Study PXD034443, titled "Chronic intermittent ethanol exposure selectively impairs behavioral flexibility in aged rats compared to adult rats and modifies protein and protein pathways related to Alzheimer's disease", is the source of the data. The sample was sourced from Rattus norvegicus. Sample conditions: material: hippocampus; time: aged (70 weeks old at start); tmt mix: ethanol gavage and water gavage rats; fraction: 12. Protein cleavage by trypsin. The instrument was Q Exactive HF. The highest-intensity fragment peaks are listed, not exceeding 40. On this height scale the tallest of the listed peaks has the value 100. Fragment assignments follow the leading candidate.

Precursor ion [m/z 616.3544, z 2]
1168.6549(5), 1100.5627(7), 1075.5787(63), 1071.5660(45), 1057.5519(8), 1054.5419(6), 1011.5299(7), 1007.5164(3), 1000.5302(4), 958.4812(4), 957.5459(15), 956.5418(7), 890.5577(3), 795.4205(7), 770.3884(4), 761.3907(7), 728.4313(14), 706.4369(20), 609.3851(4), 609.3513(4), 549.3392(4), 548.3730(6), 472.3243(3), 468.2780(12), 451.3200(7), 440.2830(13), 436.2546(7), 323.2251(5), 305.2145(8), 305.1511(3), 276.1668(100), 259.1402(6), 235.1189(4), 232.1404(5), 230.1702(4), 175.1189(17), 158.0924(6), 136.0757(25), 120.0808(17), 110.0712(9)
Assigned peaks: 120.0808 [imm. F] | 136.0757 [imm. Y] | 158.0924 [y1-NH3] | 175.1189 [y1] | 259.1402 [y2-NH3] | 276.1668 [y2] | 305.2145 [tag ion] | 440.2830 [a1] | 468.2780 [b1] | 728.4313 [b3] | 956.5418 [b5]
Top hit: (+304.21)-YFILDTR (very likely)
Modified residues: a TMTpro tag on the N-terminus
Chemical formula: C52[13C]7H91N11[15N]2O15
Monoisotopic mass: 1230.6933 Da
Mass error: +0.8 ppm
Matched intensity: 45%
Cleavages seen: 4 of 6
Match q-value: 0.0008
Measured neutral mass: 1230.694 Da
Order not shown by the fragments: F2-I3, L4-D5